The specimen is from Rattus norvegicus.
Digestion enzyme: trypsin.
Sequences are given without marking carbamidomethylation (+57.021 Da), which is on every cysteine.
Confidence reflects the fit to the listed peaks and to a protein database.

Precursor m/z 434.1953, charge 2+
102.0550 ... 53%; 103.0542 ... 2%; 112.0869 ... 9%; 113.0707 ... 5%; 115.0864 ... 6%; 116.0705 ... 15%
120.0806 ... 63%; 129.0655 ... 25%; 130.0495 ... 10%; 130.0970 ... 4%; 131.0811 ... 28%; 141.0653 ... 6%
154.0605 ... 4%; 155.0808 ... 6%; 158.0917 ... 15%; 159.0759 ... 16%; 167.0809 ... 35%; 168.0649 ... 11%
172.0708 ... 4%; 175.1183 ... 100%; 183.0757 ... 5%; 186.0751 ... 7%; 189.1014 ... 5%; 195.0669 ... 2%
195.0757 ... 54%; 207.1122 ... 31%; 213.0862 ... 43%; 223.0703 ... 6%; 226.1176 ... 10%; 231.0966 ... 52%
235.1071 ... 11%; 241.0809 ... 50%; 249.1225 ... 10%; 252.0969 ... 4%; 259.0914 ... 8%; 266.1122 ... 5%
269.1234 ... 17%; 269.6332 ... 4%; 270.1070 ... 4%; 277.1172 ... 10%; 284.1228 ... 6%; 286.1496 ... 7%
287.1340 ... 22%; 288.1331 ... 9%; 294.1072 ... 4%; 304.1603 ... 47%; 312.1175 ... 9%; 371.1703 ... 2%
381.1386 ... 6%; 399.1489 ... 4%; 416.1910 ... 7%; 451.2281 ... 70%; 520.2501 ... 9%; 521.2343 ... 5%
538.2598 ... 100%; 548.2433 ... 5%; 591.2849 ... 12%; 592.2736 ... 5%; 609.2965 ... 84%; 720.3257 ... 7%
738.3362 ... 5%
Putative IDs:
1) EEASFER | almost certain
Mods: none | Mass error: -1.1 ppm | Intensity explained: 72% | Specificity: one end was not made by the enzyme | Stretches of unproven order: none
Matched peaks: a1 102.0550, Imm-R-NH3 112.0869, Imm-F 120.0806, internal AS-CO 131.0811, internal AS-H2O 141.0653, y1-NH3 158.0917, internal AS 159.0759, y1 175.1183, internal SF-CO 207.1122, a2 231.0966, internal SF 235.1071, b2-H2O 241.0809, internal FE-CO 249.1225, b2 259.0914, y4²⁺ 269.6332, internal FE 277.1172, y2-H2O 286.1496, y2-NH3 287.1340, y2 304.1603, b3-H2O 312.1175, b4-H2O 399.1489, y3 451.2281, y4-H2O 520.2501, y4-NH3 521.2343, y4 538.2598, y5-H2O 591.2849, y5-NH3 592.2736, y5 609.2965, y6-H2O 720.3257, y6 738.3362